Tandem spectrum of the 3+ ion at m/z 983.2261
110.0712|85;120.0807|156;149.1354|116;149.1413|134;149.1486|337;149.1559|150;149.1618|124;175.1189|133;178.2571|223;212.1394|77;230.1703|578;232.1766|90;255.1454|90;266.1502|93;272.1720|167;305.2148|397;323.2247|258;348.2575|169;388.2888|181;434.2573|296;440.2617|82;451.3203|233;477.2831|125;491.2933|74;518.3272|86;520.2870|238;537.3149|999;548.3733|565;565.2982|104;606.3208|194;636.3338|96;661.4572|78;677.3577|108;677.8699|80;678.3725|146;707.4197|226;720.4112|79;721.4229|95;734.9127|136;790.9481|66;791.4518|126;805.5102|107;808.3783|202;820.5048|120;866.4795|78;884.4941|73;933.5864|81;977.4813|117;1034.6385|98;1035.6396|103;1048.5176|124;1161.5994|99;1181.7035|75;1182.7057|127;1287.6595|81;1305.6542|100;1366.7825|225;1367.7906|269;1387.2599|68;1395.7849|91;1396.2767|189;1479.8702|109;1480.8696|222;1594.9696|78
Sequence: [TMTpro]-EMAGDN[Deamidated]K[TMTpro]LLGQFTLIGIPPAPR
Confidence: 60%
Alternative assignments: [TMTpro]-EMAGDNK[TMTpro]LLGQFTLIGIPPAPR isolated at M+1 (35%)
Protein match: Stress-70 protein, mitochondrial (Hspa9, P38647)
Residues: 492-513
Species: Mus musculus
Measured neutral mass: 2946.656 Da
Explained peaks, assuming the first: 120.08 [Imm-F]; 175.12 [y(1)]; 255.15 [y(2)-17]; 266.15 [internal PPA]; 272.17 [y(2)]; 305.21 [tag ion]; 434.26 [b(1)]; 440.26 [y(4)]; 520.29 [y(5)-17]; 537.31 [y(5)]; 565.30 [b(2)]; 636.33 [b(3)]; 707.42 [y(7)]; 791.45 [b(9)^2]; 808.38 [b(5)]; 820.50 [y(8)]; 933.59 [y(9)]; 1034.64 [y(10)]; 1035.64 [y(10) M+1]; 1181.70 [y(11)]; 1366.78 [y(13)]; 1367.79 [y(13) M+1]; 1479.87 [y(14)]

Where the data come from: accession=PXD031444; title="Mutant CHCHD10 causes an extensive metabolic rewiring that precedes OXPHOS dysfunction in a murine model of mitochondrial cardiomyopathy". Organism: Mus musculus. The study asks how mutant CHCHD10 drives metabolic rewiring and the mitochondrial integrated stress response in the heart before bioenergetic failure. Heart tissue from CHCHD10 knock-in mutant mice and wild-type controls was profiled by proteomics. Sample conditions: material: heart. Digestion protease: trypsin. Peptides were fragmented with HCD and the spectra were recorded on Orbitrap Fusion Lumos.